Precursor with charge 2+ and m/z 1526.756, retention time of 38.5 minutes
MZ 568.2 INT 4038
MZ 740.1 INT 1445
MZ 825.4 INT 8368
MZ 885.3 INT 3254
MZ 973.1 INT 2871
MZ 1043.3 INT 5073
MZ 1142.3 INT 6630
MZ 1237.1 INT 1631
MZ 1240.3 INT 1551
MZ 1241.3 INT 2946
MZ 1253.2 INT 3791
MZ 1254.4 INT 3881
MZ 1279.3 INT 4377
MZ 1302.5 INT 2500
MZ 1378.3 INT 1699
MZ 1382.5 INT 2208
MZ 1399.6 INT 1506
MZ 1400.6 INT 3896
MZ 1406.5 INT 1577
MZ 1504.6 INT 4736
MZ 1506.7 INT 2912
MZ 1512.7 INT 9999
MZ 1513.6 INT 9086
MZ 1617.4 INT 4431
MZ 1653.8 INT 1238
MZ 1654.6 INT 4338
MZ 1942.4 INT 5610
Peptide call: SLGPLGGGGQTWEGSGVLPC[Carbamidomethyl]VGTPAEQALEK
Reliability: 0.90
Alternative assignments: n/a
Chemical formula: C132H210N36O45S
Intensity explained: 45%
Bonds covered: 7 of 30
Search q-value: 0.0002
Measured neutral mass: 3051.497 Da
Order not fixed by the main ion series: S1-E13, G14-V17, G22-T23, P24-K31
Annotated peaks:
  1512.7 y14
  1513.6 y14 13C
  1142.3 y11
  1043.3 y10
  1279.3 b14-H2O
  885.3 y8
  1302.5 y12
  1382.5 y13-NH3
  1240.3 b13
  1399.6 y13
  1653.8 b18

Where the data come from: Sample from Mus musculus. The peptides come from proteins digested with trypsin. Note that the instrument was LTQ Orbitrap Velos. Fragment tolerance: 0.5 m/z.